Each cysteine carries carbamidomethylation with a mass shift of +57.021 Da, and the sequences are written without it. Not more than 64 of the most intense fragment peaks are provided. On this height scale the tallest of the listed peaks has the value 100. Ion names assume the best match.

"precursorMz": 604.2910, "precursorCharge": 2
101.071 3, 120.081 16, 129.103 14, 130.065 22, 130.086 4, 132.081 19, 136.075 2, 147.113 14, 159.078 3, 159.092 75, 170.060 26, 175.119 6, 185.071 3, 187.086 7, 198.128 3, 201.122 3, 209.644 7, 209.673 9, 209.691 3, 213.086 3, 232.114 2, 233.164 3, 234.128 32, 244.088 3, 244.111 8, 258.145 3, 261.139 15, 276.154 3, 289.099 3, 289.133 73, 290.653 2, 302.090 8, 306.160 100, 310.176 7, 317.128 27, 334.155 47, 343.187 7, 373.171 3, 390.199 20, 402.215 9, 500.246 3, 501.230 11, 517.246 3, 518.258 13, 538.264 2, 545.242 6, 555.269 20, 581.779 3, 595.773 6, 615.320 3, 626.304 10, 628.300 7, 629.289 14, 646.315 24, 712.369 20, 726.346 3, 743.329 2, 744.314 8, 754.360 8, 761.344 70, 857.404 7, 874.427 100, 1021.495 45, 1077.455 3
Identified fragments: a2 306.160 | y7 874.427 | imm W 159.092 | y6 761.344 | b2 334.155 | y8 1021.495 | y5 646.315 | y3 390.199 | imm F 120.081 | y5-NH3 629.289 | y1 147.113 | y1-H2O 129.103 | y4 518.258 | y4-NH3 501.230 | y6-NH3 744.314 | y7-NH3 857.404 | y5-H2O 628.300 | prec-NH3²⁺ 595.773 | y1-NH3 130.086 | y2 276.154 | y3-NH3 373.171 | y2-H2O 258.145 | imm Q 101.071 | y4-H2O 500.246 | y6-H2O 743.329
First choice: WFIDQQNEK (99%)
Calculated mass: 1206.5669 Da; Mass error: +0.4 ppm; Intensity explained: 61%; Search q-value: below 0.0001; Order taken from the database: none
Likely interfering peptide: RWPDAQNDDPSAFYK, charge 3, m/z 603.94; its peaks: y2 310.176 | b2 343.187 | b4 555.269 | b5 626.304 | y6 712.369 | b6 754.360

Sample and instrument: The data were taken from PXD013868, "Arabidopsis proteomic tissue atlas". The biological source of the sample is Arabidopsis thaliana. Atlas of the proteome and phosphoproteome of 30 tissues of Arabidopsis thaliana Col-0, with protein complex profiling by size-exclusion chromatography in leaf, flower and root, and a seed protein chase experiment with cycloheximide or MG132 over 8 to 24 h. Each sample was deeply fractionated offline, so runs are fractions of samples. Experimental condition: strain: Columbia-0; genotype: wild type. For digestion, trypsin was used. Instrument used: Q Exactive HF. Fragmentation used: HCD.